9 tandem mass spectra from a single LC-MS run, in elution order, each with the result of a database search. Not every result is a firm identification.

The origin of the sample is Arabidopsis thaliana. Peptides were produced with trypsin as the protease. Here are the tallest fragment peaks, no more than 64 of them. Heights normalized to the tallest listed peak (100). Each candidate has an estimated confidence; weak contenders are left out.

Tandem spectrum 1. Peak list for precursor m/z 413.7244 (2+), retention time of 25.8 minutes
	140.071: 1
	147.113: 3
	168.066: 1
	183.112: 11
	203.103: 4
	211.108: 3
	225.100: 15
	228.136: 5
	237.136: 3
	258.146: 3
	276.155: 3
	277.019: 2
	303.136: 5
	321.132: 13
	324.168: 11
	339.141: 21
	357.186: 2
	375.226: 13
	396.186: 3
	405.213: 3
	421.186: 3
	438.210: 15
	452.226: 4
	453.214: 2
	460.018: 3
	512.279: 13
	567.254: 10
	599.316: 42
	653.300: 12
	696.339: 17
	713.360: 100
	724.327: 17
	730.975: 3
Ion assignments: 147.113 (y1), 375.226 (y3), 599.316 (y5), 713.360 (y6), 357.186 (y6^2), 228.136 (b2), 452.226 (b4), 567.254 (b5), 696.339 (y6-NH3), 211.108 (b2-NH3), 405.213 (p-NH3^2), 225.100 (int(HS)), 321.132 (int(NHS-H2O)), 339.141 (int(NHS)), 453.214 (int(HSDL))
Possible identities: {"LNHSDLK": "45%", "LNSHDLK": "10%"}
The peaks leave doubt about the order of one residue pair.

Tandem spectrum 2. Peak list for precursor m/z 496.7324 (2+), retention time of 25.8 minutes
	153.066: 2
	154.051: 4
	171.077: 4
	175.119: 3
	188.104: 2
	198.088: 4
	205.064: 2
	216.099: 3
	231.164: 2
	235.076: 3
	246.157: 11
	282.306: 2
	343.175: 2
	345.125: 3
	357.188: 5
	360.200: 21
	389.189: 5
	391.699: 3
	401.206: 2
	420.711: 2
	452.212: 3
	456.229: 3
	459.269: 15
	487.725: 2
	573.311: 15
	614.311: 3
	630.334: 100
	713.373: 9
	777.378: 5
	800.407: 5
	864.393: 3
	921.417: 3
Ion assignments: -
Possible identities: no confident match

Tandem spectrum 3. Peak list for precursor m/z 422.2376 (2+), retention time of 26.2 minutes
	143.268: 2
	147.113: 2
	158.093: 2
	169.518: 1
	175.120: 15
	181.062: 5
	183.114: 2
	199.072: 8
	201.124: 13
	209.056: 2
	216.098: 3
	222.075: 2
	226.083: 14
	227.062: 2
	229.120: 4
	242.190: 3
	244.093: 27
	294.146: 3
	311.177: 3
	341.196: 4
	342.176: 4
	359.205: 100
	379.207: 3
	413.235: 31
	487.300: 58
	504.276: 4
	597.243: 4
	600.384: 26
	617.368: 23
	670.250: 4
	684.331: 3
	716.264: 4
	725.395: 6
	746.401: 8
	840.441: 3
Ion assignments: 175.120 (y1), 359.205 (y3), 487.300 (y4), 600.384 (y5), 244.093 (b2), 158.093 (y1-NH3), 341.196 (y3-H2O), 342.176 (y3-NH3), 226.083 (b2-H2O), 216.098 (a2), 413.235 (p-H2O^2)
Possible identities: {"ENIKPSR": "75%"}

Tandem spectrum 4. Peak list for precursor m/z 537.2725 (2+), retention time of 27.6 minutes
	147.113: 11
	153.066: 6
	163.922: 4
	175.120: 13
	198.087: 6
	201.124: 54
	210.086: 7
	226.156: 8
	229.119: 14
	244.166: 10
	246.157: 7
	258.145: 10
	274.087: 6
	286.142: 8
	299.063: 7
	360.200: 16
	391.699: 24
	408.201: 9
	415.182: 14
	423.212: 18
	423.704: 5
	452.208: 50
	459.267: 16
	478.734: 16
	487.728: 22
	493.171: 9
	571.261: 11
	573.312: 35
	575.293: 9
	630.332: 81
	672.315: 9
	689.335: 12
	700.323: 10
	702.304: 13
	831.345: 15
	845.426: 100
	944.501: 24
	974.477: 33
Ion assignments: 147.113 (y1), 575.293 (y4), 689.335 (y5), 845.426 (y7), 423.212 (y7^2), 974.477 (y8), 229.119 (b2), 286.142 (b3), 672.315 (y5-NH3), 478.734 (y8-H2O^2), 201.124 (a2), 258.145 (a3), 408.201 (int(GVNH))
Possible identities: {"VEGVNHYQK": "90%"}

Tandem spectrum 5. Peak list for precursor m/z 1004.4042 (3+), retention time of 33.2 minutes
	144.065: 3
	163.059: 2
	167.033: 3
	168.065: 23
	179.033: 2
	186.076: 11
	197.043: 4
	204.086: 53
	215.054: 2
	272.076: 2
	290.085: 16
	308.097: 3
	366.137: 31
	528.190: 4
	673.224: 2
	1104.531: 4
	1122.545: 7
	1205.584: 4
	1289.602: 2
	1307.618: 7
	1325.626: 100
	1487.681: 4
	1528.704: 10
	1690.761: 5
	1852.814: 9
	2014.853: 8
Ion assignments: -
Possible identities: unassigned

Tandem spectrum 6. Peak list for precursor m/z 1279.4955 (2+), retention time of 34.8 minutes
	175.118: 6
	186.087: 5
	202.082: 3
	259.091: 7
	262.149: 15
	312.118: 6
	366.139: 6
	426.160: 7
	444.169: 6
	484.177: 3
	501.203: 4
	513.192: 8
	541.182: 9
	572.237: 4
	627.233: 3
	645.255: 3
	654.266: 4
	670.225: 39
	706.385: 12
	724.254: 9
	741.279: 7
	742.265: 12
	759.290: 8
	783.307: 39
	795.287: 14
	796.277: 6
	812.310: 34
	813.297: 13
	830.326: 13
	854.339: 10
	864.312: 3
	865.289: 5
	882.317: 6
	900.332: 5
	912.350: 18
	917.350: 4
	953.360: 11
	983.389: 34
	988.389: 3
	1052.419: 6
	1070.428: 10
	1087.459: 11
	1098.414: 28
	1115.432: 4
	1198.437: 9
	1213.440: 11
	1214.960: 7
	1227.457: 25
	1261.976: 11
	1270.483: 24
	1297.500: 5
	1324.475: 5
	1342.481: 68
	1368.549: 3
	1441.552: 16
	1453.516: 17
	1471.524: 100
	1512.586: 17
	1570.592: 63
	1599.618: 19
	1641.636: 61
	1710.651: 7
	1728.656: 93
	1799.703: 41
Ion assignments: -
Possible identities: no reliable match

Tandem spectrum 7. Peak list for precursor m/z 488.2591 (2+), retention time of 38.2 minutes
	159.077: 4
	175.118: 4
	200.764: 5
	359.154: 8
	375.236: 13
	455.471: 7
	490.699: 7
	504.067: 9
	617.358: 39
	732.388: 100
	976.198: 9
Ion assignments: 175.118 (y1), 375.236 (y3), 617.358 (y5), 159.077 (b2), 359.154 (b4)
Possible identities: {"TGEAELSLR": "80%"}

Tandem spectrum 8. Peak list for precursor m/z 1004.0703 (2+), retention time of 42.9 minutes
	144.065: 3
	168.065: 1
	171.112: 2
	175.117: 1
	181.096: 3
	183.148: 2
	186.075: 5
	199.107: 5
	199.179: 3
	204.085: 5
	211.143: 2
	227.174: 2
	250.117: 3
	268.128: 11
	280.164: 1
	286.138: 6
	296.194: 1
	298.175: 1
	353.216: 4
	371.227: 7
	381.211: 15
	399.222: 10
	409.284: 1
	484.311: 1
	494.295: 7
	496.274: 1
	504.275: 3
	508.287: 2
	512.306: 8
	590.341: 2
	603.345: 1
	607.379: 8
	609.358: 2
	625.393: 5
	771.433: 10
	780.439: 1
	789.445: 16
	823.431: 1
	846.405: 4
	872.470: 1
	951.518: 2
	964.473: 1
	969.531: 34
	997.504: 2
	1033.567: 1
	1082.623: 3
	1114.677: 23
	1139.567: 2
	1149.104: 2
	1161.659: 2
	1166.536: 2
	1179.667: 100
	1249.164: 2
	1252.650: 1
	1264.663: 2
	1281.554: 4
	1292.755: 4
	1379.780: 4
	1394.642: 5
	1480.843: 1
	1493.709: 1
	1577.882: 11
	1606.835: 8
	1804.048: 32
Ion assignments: -
Possible identities: no peptide assigned

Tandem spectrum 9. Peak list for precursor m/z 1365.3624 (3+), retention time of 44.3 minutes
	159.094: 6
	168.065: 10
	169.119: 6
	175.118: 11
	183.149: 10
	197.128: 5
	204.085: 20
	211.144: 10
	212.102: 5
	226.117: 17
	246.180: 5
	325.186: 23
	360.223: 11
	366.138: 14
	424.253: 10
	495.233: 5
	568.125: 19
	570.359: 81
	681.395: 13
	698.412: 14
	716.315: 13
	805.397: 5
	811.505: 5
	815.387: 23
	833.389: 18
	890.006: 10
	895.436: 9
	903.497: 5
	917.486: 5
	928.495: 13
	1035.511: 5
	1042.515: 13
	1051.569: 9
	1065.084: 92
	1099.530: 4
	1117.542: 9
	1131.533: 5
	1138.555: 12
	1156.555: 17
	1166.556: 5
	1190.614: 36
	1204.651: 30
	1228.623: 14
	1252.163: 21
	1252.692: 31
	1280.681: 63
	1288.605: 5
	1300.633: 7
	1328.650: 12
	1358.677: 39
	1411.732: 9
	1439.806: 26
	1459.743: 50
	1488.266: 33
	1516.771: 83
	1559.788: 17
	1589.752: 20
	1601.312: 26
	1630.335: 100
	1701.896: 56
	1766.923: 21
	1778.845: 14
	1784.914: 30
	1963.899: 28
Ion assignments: -
Possible identities: no reliable match